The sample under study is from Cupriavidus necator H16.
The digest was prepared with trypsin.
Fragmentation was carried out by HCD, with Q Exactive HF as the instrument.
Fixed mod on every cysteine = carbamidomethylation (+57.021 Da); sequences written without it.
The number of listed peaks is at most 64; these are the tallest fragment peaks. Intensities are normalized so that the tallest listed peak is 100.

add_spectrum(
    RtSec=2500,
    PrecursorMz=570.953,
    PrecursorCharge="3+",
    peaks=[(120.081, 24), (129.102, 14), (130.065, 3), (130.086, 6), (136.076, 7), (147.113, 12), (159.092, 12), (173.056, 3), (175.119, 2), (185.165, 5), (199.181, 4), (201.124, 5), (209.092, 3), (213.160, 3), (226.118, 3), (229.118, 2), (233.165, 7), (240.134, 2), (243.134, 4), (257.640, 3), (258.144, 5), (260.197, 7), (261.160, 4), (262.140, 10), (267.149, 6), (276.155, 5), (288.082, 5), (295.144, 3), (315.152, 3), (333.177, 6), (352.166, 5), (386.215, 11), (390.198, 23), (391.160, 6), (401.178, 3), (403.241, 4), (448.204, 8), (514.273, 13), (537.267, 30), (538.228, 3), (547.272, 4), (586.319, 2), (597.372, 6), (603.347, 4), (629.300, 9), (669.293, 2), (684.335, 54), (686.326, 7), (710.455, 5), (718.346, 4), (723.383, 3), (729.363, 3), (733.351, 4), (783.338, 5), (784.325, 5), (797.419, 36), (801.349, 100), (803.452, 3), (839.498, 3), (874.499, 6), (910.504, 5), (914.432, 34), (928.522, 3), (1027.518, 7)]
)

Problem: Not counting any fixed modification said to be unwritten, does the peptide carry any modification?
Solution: No modifications to list.

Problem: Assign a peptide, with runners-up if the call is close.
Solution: RTGAQDGDIIFFGADK, probability 99%

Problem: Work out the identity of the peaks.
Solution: {"b8": 801.349, "y6": 684.335, "y7": 797.419, "b9": 914.432, "y5": 537.267, "imm(F)": 120.081, "y4": 390.198, "y1-H2O": 129.102, "b5": 514.273, "y1": 147.113, "b4": 386.215, "y2": 262.140, "b6": 629.300, "b10": 1027.518, "int. IF-CO": 233.165, "b7": 686.326, "y1-NH3": 130.086, "int. FGAD": 391.160, "y3": 333.177, "int. FF-CO": 267.149, "y8": 910.504, "b8-H2O": 783.338, "int. DI-CO": 201.124, "int. DGD": 288.082, "b8-NH3": 784.325, "int. FFG": 352.166, "y14-H2O^2+": 718.346, "int. IF": 261.160, "int. FF": 295.144, "b8^2+": 401.178, "b5^2+": 257.640, "int. DG": 173.056, "b6^2+": 315.152, "int. DI": 229.118, "b7-NH3": 669.293}
Further peaks fit a co-eluting peptide: KGVVVNIEATVQSIQK, 3+, precursor 571.67. Ions: b6 597.372, y5 603.347, b7 710.455, b8 839.498, y8 874.499